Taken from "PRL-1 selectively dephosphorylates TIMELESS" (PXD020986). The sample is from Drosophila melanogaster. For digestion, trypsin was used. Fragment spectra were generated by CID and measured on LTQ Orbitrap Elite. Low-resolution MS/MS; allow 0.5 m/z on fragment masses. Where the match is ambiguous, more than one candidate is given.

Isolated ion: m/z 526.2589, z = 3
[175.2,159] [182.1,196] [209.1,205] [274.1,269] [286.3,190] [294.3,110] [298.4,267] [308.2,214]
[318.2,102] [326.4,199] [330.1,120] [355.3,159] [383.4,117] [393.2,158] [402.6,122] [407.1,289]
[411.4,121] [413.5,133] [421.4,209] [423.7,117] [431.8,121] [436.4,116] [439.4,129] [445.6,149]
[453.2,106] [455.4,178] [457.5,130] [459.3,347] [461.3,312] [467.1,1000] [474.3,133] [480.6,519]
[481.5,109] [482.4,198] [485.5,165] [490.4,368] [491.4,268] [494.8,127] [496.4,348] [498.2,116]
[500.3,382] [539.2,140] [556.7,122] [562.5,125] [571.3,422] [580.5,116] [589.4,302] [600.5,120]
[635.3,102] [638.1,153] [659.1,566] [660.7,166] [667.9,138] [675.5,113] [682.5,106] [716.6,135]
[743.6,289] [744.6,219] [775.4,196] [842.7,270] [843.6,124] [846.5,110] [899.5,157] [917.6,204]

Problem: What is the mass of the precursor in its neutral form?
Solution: Result 1575.755 Da; calc: (m/z − 1.00728) × 3.

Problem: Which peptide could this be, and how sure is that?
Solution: LESMTGVGAAAAGTGQR [0.99]

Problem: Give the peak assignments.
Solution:
175.2	y1+
589.4	y6+
667.9	y15++
330.1	b3+
775.4	b8+
846.5	b9+
423.7	b9++
459.3	b10++
494.8	b11++
638.1	b15++
571.3	y6-H2O+
600.5	b14-H2O++
461.3	y4+ or b4+